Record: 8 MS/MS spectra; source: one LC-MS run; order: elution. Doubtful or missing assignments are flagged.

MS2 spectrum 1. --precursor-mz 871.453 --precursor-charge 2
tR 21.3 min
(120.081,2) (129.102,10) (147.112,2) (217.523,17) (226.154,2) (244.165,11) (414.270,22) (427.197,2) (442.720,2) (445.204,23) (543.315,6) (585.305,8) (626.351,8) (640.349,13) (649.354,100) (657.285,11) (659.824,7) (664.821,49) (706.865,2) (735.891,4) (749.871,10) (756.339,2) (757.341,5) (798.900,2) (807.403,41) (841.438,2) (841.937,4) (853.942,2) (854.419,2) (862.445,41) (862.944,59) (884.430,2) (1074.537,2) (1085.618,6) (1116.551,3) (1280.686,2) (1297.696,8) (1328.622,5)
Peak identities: y1 +K (147.112), y2 +P (244.165), y4 +GL (414.270), y6 +PD (626.351), y9 +RFR (1085.618), y9++ (543.315), y11 +PD (1297.696), y11++ (649.354), y12++ +D (706.865), b4 (445.204), b6 +PD (657.285), b9 +RFR (1116.551), b11 +PD (1328.622), b11++ (664.821), b13++ +GL (749.871), y1-H2O (129.102), y2-H2O (226.154), y11-H2O++ (640.349), b4-H2O (427.197), p-H2O++ (862.445), p-NH3++ (862.944), Imm-F (120.081)
Sequences that fit:
* [+57.0215]-SGKDPDRFRPDGLPK - uncertain
* SGK[+57.0215]DPDRFRPDGLPK - outside chance
Same sequence; the site is what is uncertain.

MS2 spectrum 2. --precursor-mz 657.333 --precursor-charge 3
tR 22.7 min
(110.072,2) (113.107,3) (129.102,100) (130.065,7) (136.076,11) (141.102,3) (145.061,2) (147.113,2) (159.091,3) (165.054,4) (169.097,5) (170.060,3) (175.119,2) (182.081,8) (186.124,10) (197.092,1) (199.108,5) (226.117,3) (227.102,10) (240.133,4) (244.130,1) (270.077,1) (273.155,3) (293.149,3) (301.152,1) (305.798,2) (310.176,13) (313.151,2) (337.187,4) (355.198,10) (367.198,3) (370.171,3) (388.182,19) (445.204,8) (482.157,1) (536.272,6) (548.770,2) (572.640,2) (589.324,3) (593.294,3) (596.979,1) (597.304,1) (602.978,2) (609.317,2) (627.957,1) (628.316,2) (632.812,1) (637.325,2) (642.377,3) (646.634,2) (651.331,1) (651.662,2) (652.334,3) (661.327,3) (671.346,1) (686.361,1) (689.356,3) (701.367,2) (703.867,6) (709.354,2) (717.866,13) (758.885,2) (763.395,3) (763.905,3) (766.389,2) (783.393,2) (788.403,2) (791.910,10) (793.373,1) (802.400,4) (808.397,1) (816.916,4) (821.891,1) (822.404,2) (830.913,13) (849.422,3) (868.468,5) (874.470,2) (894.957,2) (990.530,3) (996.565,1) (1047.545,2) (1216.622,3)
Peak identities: y1 +Y (182.081), y2 +K (310.176), y4 +PE (536.272), y8 (874.470), y10++ +FR (589.324), y11++ +H[+57.0215] (686.361), y13++ +PN (791.910), y14++ +D (849.422), y15+++ +K (609.317), b2 +SG (145.061), b3 +K (273.155), b4 +D (388.182), b9++ (548.770), b11++ +PA (632.812), b12++ +G (661.327), b13++ +L (717.866), b14++ +P (766.389), b15++ +E (830.913), b16++ +K (894.957), y2-NH3 (293.149), y6-NH3 (689.356), y13-NH3++ (783.393), b4-H2O (370.171), b13-NH3++ (709.354), b15-NH3++ (822.404), p-H2O+++ (651.331), p-NH3+++ (651.662), internal PAG (226.117), internal GKD (301.152), internal PEK-H2O (337.187), internal PEK (355.198), Imm-H (110.072), Imm-Y (136.076)
Sequences that fit:
* SGKDPNH[+57.0215]FRPAGLPEKY - favoured

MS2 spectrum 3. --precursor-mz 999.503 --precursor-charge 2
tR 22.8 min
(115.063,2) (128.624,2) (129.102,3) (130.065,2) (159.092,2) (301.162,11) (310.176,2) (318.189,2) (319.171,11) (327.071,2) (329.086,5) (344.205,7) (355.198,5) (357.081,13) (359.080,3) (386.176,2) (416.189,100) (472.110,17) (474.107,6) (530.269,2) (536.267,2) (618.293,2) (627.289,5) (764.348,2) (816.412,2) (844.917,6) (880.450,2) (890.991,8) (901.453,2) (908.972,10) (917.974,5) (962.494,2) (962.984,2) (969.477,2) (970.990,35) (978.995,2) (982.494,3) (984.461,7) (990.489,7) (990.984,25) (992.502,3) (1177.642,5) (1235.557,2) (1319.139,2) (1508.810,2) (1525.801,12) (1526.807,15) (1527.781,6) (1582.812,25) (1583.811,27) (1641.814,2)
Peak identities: y2 +KY (310.176), y4 +PE (536.267), y10 (1177.642), y13 +PNH[+57.0215] (1582.812), b3 +SGR (301.162), b4 +D (416.189), b6 +PN (627.289), b15++ (844.917), b16++ +K (908.972), p-H2O++ (990.489), p-NH3++ (990.984), internal PEK (355.198), y13 13C (1583.811)
Sequences that fit:
* SGRDPNH[+57.0215]FRPAGLPEKY - outside chance

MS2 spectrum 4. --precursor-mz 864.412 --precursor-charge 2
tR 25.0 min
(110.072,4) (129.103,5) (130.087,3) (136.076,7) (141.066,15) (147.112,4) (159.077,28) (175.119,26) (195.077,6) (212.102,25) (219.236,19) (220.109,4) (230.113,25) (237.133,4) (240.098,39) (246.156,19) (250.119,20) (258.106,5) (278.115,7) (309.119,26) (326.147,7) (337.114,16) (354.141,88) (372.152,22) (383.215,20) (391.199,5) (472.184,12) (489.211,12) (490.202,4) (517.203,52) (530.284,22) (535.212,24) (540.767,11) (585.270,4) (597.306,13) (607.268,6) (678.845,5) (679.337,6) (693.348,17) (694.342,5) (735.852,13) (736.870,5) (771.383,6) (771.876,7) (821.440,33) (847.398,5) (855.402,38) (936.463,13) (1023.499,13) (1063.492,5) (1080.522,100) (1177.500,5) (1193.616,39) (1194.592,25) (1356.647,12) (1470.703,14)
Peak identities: y1 +R (175.119), y2 +A (246.156), y3 +H (383.215), y4 +F (530.284), y5 +Y (693.348), y6 +K (821.440), y7 +D (936.463), y8 +S (1023.499), y9 +G (1080.522), y9++ (540.767), y10 +I (1193.616), y10++ (597.306), y11 +Y (1356.647), y11++ (678.845), y12 +N (1470.703), y12++ (735.852), y13++ +A (771.383), b2 +E[+57.0215]A (258.106), b3 +N (372.152), b4 +Y (535.212), y9-NH3 (1063.492), b2-H2O (240.098), b3-H2O (354.141), b4-H2O (517.203), a1 (159.077), a2 (230.113), p-H2O++ (855.402), internal NY-CO (250.119), internal NY (278.115), internal NYI (391.199), Imm-H (110.072), Imm-Y (136.076)
Sequences that fit:
* E[+57.0215]ANYIGSDKYFHAR - favoured
* [+57.0215]-EANYIGSDKYFHAR - outside chance
Same sequence; the site is what is uncertain.

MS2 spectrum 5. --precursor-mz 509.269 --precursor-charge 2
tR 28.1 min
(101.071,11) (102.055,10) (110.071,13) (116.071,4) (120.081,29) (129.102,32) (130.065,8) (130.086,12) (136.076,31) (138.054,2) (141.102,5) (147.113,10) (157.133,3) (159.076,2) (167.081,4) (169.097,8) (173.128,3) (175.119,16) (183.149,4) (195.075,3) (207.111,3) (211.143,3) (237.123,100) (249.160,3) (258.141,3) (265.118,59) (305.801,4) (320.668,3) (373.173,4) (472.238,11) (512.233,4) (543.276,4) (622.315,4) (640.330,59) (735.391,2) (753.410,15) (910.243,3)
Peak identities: y1 +K (147.113), y3 +D[-18.0106]E (373.173), y4 +V (472.238), y5 +A (543.276), y6 +P (640.330), y6++ (320.668), y7 +L (753.410), b2 +TY (265.118), y1-H2O (129.102), y1-NH3 (130.086), y2-H2O (258.141), y6-H2O (622.315), a2 (237.123), internal PA-CO (141.102), internal PA (169.097), internal LP-CO (183.149), internal LP (211.143), Imm-E (102.055), Imm-Y (136.076)
Sequences that fit:
* TYLPAVD[-18.0106]EK - uncertain
* TYLPAVDE[-18.0106]K - outside chance
Same sequence; the site is what is uncertain.

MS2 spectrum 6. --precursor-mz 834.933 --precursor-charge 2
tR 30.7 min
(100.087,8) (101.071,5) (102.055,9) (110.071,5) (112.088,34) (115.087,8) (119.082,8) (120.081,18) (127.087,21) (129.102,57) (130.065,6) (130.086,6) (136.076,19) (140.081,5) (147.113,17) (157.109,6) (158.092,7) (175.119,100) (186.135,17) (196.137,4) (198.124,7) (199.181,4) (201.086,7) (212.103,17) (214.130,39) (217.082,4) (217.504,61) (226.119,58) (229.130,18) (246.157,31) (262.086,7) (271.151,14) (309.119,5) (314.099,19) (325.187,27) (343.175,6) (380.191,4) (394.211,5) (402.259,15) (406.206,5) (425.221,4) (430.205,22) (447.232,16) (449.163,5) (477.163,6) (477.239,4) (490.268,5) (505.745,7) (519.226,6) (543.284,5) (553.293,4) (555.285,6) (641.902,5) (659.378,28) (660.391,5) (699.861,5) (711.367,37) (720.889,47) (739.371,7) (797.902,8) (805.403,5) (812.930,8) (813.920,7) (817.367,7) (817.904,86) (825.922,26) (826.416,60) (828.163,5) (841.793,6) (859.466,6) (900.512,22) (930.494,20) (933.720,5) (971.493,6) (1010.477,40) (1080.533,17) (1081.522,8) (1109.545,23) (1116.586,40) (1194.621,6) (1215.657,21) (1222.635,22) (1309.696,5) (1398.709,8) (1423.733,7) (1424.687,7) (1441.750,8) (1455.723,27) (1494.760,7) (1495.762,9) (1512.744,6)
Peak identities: y1 +R (175.119), y2 +A (246.157), y4 +SN (447.232), y6 +VI (659.378), y8 +AE (859.466), y9 +A (930.494), y10 +W (1116.586), y14 (1398.709), y14++ (699.861), y15 +G (1455.723), b1 +[+57.0215]-R (214.130), b2 +G (271.151), b4 +PG (425.221), b6 +GA (553.293), b7 +W (739.371), b10 +AAE (1010.477), b10++ (505.745), b11 +V (1109.545), b11++ (555.285), b12 +I (1222.635), b14 +SN (1423.733), b15 +A (1494.760), y1-H2O (157.109), y1-NH3 (158.092), y2-NH3 (229.130), y3-NH3 (343.175), y4-NH3 (430.205), y5-NH3 (543.284), a1 (186.135), a7 (711.367), p-H2O++ (825.922), p-NH3++ (826.416), internal AE (201.086), internal GPG (212.103), Imm-E (102.055), Imm-R-NH3 (112.088), b15 13C (1495.762)
Sequences that fit:
* [+57.0215]-RGPGGAWAAEVISNAR - probable

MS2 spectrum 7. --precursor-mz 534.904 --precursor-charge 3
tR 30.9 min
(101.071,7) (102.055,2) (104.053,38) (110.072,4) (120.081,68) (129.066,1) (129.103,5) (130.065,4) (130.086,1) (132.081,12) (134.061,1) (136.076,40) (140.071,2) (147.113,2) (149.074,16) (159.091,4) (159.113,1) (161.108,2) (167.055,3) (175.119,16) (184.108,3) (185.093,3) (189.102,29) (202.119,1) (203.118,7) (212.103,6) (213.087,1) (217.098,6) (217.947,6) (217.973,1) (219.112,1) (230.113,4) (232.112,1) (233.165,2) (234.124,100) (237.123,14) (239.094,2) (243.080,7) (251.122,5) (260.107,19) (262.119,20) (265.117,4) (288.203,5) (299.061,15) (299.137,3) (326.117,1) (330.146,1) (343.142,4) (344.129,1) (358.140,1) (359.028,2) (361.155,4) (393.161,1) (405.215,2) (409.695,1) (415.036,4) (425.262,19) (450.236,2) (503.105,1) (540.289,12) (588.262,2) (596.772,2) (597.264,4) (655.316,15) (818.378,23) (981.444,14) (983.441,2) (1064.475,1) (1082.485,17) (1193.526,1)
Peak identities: y1 +R (175.119), y2 +L (288.203), y3 +H (425.262), y4 +D (540.289), y5 +D (655.316), y6 +Y (818.378), y6++ (409.695), y7 +Y (981.444), y8 +T (1082.485), b2 +[+57.0215]-GF (262.119), b3 +M (393.161), y8-H2O (1064.475), y9-NH3 (1193.526), y9-H2O++ (596.772), y9-NH3++ (597.264), a2 (234.124), internal QT-CO (202.119), internal QT-H2O (212.103), internal QT (230.113), internal MQ-CO (232.112), internal TY-CO (237.123), internal MQ (260.107), internal TY (265.117), internal MQT-H2O (343.142), internal MQT (361.155), Imm-Q (101.071), Imm-M (104.053), Imm-H (110.072), Imm-F (120.081), Imm-Y (136.076)
Sequences that fit:
* [+57.0215]-GFMQTYYDDHLR - favoured

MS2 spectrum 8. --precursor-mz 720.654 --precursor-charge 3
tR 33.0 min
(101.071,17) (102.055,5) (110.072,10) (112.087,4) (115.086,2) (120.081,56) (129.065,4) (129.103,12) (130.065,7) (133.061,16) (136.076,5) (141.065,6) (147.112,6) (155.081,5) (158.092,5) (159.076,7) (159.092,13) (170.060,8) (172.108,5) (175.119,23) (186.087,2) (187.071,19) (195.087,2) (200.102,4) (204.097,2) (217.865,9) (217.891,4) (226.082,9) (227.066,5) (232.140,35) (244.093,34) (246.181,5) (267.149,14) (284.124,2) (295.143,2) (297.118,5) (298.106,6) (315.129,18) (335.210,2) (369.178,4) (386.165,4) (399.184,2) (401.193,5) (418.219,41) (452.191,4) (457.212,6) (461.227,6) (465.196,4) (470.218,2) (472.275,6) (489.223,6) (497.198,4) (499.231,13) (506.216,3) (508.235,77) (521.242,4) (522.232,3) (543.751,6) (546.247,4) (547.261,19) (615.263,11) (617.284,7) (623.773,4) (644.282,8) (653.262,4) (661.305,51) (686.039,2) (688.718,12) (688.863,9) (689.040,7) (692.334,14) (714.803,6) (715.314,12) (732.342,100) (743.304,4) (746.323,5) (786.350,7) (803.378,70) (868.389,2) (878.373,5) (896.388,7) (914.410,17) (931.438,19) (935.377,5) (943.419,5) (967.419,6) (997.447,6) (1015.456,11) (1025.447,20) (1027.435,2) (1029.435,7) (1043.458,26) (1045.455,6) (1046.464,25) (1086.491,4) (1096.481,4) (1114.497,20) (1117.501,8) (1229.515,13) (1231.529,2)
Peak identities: y1 +R (175.119), y2 +G (232.140), y3 +W (418.219), y4 +E (547.261), y5 +N (661.305), y6 +A (732.342), y7 +A (803.378), y8 +Q (931.438), y9 +D (1046.464), y10 +A (1117.501), b2 +FF (295.143), b4 +GH (489.223), b5 +G (546.247), b6 +A (617.284), b7 +E (746.323), b10 +D[-18.0106]SL (1043.458), b10++ (522.232), b11 +A (1114.497), b12 +D (1229.515), b12++ (615.263), b14++ +QA (714.803), y1-NH3 (158.092), y3-NH3 (401.193), y5-NH3 (644.282), y6-NH3 (715.314), y7-NH3 (786.350), y8-NH3 (914.410), y8-H2O++ (457.212), y9-NH3 (1029.435), y17-NH3++ (896.388), b10-H2O (1025.447), b11-H2O (1096.481), a2 (267.149), a4 (461.227), a10 (1015.456), internal GA (129.065), internal AD-CO (159.076), internal QA-CO (172.108), internal AN (186.087), internal AD (187.071), internal GH (195.087), internal QA (200.102), internal ED[-18.0106] (227.066), internal DQ (244.093), internal ADQ (315.129), internal D[-18.0106]SLA (369.178), internal ADQA (386.165), Imm-Q (101.071), Imm-E (102.055), Imm-H (110.072), Imm-R-NH3 (112.087), Imm-F (120.081), Imm-W (159.092)
Sequences that fit:
* FFGHGAED[-18.0106]SLADQAANEWGR - uncertain
* FFGHGAEDS[-18.0106]LADQAANEWGR - outside chance
Same sequence; the site is what is uncertain.

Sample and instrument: Species sampled: Homo sapiens. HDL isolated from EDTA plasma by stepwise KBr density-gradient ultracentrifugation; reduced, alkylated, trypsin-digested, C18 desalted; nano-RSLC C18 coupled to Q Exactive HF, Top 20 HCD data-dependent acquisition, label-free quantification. Sample details: material: HDL from plasma; clinical group: hemodialysis, non-diabetic. Digest: trypsin.